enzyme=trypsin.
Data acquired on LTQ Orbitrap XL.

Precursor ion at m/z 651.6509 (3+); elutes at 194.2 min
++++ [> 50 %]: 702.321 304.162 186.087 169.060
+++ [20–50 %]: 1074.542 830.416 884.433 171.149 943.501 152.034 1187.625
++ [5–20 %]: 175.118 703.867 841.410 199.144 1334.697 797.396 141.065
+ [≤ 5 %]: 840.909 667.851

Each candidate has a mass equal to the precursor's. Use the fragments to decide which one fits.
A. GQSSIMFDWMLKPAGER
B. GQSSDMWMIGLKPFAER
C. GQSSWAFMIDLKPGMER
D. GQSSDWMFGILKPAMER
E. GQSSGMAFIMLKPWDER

Result: E, GQSSGMAFIMLKPWDER. b and y ions matched in the spectrum: 6 for A, 6 for B, 6 for C, 6 for D and 13 for E.

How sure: very strong
Ions assigned: {"y5": 702.321, "y2": 304.162, "b2": 186.087, "b2-NH3": 169.060, "y8": 1074.542, "y6": 830.416, "y15++": 884.433, "y7": 943.501, "y9": 1187.625, "y1": 175.118, "y10": 1334.697, "y13++": 797.396, "y14++": 840.909, "y10++": 667.851}